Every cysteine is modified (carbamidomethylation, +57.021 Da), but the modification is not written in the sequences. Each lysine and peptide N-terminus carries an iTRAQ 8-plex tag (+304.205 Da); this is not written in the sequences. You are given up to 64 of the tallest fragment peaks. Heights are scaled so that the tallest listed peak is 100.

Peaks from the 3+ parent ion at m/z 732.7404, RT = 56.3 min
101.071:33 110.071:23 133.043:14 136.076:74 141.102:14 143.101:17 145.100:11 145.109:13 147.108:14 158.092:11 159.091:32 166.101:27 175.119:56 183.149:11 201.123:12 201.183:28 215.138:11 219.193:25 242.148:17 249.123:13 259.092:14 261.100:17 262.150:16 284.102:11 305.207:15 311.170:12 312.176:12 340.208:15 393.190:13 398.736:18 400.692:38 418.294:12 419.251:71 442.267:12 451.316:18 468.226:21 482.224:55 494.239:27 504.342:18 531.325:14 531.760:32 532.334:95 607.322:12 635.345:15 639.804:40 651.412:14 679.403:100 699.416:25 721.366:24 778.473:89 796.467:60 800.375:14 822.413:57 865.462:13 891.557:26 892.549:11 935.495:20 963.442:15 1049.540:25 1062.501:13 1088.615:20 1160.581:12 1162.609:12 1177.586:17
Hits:
1) NIFVLQQNLTNITMSR [0.99]
Mods: only the fixed ones; Mass error: -2.1 ppm; Cleavages seen: 15 of 15
Assigned peaks:
101.071 33 immonium Q
110.071 23 ?
133.043 14 ?
136.076 74 ?
141.102 14 ?
143.101 17 ?
145.100 11 ?
145.109 13 ?
147.108 14 ?
158.092 11 y(1)-NH3
159.091 32 ?
166.101 27 ?
175.119 56 y(1)
183.149 11 ?
201.123 12 ?
201.183 28 ?
215.138 11 int LT
219.193 25 ?
242.148 17 int LQ
249.123 13 ?
259.092 14 ?
261.100 17 ?
262.150 16 y(2)
284.102 11 ?
305.207 15 ?
311.170 12 ?
312.176 12 ?
340.208 15 ?
393.190 13 y(3)
398.736 18 ?
400.692 38 ?
418.294 12 ?
419.251 71 b(1)
442.267 12 int LTNI
451.316 18 ?
468.226 21 ?
482.224 55 ?
494.239 27 y(4)
504.342 18 a(2)
531.325 14 ?
531.760 32 ?
532.334 95 b(2)
607.322 12 y(5)
635.345 15 ?
639.804 40 ?
651.412 14 a(3)
679.403 100 b(3)
699.416 25 ?
721.366 24 y(6)
778.473 89 b(4)
796.467 60 ?
800.375 14 ?
822.413 57 y(7)
865.462 13 ?
891.557 26 b(5)
892.549 11 ?
935.495 20 y(8)
963.442 15 ?
1049.540 25 y(9)
1062.501 13 ?
1088.615 20 ?
1160.581 12 y(10)-NH3
1162.609 12 ?
1177.586 17 y(10)

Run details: The proteins underwent trypsin digestion. Mass spectrometer used: Q Exactive.